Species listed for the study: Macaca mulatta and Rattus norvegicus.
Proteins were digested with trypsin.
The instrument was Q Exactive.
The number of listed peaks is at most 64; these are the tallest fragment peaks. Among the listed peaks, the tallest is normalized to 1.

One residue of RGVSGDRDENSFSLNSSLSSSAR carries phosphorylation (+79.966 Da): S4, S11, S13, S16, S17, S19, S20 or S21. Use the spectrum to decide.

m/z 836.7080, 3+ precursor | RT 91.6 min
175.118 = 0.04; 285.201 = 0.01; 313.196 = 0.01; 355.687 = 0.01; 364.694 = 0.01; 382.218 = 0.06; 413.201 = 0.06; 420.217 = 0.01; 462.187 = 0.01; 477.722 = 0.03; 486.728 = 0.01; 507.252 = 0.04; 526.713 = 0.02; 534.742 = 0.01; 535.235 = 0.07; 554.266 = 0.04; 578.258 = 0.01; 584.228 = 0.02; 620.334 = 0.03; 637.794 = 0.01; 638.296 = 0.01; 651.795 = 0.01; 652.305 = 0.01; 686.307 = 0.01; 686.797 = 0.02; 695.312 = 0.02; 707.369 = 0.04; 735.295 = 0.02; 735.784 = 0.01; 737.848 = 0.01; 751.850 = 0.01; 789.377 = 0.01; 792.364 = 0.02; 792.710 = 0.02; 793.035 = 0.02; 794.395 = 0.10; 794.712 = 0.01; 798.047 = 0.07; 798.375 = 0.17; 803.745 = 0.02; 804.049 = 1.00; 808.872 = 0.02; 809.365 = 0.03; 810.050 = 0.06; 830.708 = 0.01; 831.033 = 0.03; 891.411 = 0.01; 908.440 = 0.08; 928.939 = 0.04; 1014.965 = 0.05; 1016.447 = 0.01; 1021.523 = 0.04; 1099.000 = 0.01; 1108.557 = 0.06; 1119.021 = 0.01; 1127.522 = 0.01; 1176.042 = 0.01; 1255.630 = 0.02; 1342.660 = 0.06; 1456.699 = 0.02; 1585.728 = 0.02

Localized to S4: RGVS(+79.97)GDRDENSFSLNSSLSSSAR. The site that agrees with y17^2 at 928.939, y19^2 at 1014.965 and y13 at 1342.660 is S4 and not S11. What is seen for y19^2 at 1014.965, y11 at 1108.557 and y13 at 1342.660 fits S4 and does not fit S13. When tested against y8 at 794.395, y9 at 908.440 and y11 at 1108.557, the placement at S4 holds and the placement at S16 does not.

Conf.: high, 99%
Assigned peaks: precursor-H3PO4^3 804.049; y8 794.395; y9 908.440; b4-H3PO4 382.218; b8-H3PO4^2 413.201; y11 1108.557; y13 1342.660; y19^2 1014.965; b6-H3PO4 554.266; y1 175.118; y7 707.369; y5 507.252; y10 1021.523; y17^2 928.939; precursor-NH3^3 831.033; b9-H3PO4^2 477.722; y6 620.334; y15 1585.728; y12 1255.630; b13-H3PO4^2 695.312; b13-H2O^2 735.295; b15-H3PO4^2 808.872; y14 1456.699; b9^2 526.713; y22-H3PO4^2 1127.522; b11-H3PO4^2 578.258; precursor-H2O^3 830.708; b12-H3PO4^2 651.795; b13-NH3^2 735.784; b8^2 462.187; b7-H3PO4^2 355.687; y9-NH3 891.411; b14-H3PO4^2 751.850; b10-H3PO4^2 534.742; y21-H3PO4^2 1099.000; b3 313.196; y4 420.217; a3 285.201